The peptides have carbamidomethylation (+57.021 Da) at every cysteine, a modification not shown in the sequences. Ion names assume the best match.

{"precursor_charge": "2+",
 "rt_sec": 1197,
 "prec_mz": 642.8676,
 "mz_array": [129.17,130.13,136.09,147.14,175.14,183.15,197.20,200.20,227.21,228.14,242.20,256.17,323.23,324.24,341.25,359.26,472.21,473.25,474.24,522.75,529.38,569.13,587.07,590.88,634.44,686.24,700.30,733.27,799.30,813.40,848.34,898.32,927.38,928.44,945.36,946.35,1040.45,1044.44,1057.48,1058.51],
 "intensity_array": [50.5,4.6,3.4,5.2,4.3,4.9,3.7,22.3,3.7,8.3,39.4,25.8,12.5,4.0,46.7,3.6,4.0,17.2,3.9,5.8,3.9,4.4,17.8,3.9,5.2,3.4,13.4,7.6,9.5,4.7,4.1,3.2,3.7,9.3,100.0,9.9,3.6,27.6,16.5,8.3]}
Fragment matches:
175.14	y1
228.14	b2
472.21	b4
473.25	y4
474.24	y4 isotope
529.38	y9²⁺
700.30	y6
813.40	y7
928.44	y8
1040.45	y9-NH3
1057.48	y9
1058.51	y9 isotope
First choice: NIEDLNIGLKR [99%]
PTMs: none
Formula: C55H97N17O18
Mass error: +0.7 ppm
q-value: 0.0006
From protein: GM14169p (Mad1, Q95S25)
Protein positions: 408-418
Neutral mass: 1283.721 Da

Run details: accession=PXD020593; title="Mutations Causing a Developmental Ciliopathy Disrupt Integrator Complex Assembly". Organisms in this study: Drosophila melanogaster and Homo sapiens. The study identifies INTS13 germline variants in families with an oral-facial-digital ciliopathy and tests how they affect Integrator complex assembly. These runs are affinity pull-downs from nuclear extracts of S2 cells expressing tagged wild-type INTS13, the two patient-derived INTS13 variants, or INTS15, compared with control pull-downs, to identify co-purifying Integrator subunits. Experimental condition: strain: S2. Protease used: trypsin. Instrument for these spectra: Orbitrap Fusion. The fragment scans are low resolution (about ±0.5 m/z).